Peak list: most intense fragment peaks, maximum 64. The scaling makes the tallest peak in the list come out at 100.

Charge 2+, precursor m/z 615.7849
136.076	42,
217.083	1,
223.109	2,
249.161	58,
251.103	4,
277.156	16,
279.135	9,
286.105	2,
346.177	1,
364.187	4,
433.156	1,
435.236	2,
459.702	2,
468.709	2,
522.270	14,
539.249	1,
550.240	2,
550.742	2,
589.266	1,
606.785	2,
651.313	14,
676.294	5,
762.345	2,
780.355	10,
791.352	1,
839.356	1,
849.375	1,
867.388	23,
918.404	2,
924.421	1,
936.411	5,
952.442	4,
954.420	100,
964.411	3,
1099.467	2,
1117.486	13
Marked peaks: {"279.14": "y2+ +PY", "435.24": "y3+ +R", "522.27": "y4+ +S", "651.31": "y5+ +E", "780.36": "y6+ +E", "867.39": "y7+ +S", "954.42": "y8+ +S", "1117.49": "y9+ +Y", "277.16": "b2+ +LY", "364.19": "b3+ +S", "952.44": "b8+", "762.35": "y6-H2O+", "849.38": "y7-H2O+", "936.41": "y8-H2O+", "468.71": "y8-H2O++", "1099.47": "y9-H2O+", "550.24": "y9-H2O++", "346.18": "b3-H2O+", "249.16": "a2+", "606.79": "p-H2O++", "217.08": "internal-SE", "223.11": "internal-YS-CO", "251.10": "internal-YS", "433.16": "internal-SSEE", "136.08": "imm. Y", "550.74": "y9-H2O++ M+1"}
Putative peptide: LYSSEESRPY [near certain]
Calculated mass: 1229.5564 Da
Error: -1.0 ppm
Explained intensity: 95%
Backbone bonds with an ion: 8 of 9
From protein: Cyclin-dependent kinase 13 (CDK13, Q14004)
Protein's organism: Homo sapiens
Observed mass: 1229.555 Da
Order not fixed by the main ion series: P9-Y10

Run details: Origin (species): Homo sapiens. Fragmentation: HCD.